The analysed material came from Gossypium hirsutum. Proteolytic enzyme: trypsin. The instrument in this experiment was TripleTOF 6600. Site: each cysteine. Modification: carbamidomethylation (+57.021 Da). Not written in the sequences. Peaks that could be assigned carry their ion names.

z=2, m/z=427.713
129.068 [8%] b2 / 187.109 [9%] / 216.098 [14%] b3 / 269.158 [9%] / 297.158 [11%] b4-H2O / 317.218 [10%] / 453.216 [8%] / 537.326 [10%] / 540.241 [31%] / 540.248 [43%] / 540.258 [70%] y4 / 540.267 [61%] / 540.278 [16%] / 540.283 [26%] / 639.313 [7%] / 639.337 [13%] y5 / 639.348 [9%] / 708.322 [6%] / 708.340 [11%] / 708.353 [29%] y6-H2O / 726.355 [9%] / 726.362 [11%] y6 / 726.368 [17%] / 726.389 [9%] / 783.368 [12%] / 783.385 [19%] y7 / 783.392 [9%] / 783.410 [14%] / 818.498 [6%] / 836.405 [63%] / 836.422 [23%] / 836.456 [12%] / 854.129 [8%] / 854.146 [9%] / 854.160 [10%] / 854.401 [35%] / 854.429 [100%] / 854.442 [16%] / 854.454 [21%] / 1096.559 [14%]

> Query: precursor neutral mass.
Result 853.411 Da; calc: (m/z − 1.00728) × 2.

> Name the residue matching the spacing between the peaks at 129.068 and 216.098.
Here the gap is 87.030, a match for serine (S) with its residue mass of 87.032.

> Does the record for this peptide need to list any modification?
No modifications to list.

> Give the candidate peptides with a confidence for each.
1) AGSVSFMR [secure, 98%]

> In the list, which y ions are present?
y4, y5, y6 and y7.